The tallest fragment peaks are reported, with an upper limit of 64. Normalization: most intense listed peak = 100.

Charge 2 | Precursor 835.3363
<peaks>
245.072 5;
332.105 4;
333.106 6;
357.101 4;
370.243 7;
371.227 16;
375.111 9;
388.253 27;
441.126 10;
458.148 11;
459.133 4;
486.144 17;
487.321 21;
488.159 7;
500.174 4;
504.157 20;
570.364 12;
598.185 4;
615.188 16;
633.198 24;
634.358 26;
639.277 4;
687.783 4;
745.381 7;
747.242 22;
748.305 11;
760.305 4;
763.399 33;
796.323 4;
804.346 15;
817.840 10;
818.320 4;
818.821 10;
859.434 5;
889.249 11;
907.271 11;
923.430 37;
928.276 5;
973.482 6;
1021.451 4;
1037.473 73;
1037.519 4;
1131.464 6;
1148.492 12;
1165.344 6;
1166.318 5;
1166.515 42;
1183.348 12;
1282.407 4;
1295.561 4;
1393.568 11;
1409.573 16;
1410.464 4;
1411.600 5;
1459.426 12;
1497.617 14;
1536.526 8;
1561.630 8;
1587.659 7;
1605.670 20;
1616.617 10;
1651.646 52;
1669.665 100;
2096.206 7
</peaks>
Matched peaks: int(SDE) (332.105), b(4)-18 (357.101), y(3)-18 (370.243), y(3)-17 (371.227), b(4) (375.111), y(3) (388.253), b(5)-18 (486.144), y(4) (487.321), int(DEEN) (488.159), b(5) (504.157), y(5)-64 (570.364), b(6)-18 (615.188), b(6) (633.198), y(5) (634.358), y(10)-18^2 (639.277), b(7) (747.242), y(6) (763.399), y(7)-64 (859.434), b(8) (907.271), y(7) (923.430), y(8) (1037.473), b(10)-18 (1165.344), b(10)-17 (1166.318), y(9) (1166.515), b(10) (1183.348), b(11) (1282.407), y(10) (1295.561), y(11)-17 (1393.568), b(12) (1410.464), y(12) (1497.617), precursor (1669.665)
Suggested sequence: DGSDEENC[Carbamidomethyl]EM[Oxidation]VQLK
P(correct): 99%
Modifications: carbamidomethylation on C8 and oxidation on M10
Calculated monoisotopic mass: 1668.6607 Da
Backbone bonds with an ion: 10 of 13
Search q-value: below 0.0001
Order taken from the database: D1-G2, S3-D4, L13-K14

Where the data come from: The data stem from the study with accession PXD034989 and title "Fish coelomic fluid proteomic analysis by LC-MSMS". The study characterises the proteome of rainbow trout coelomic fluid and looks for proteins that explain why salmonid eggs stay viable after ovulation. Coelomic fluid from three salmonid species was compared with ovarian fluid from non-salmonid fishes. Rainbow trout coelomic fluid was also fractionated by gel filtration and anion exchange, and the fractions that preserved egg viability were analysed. Cleavage enzyme: trypsin. The peptides were measured on timsTOF Pro.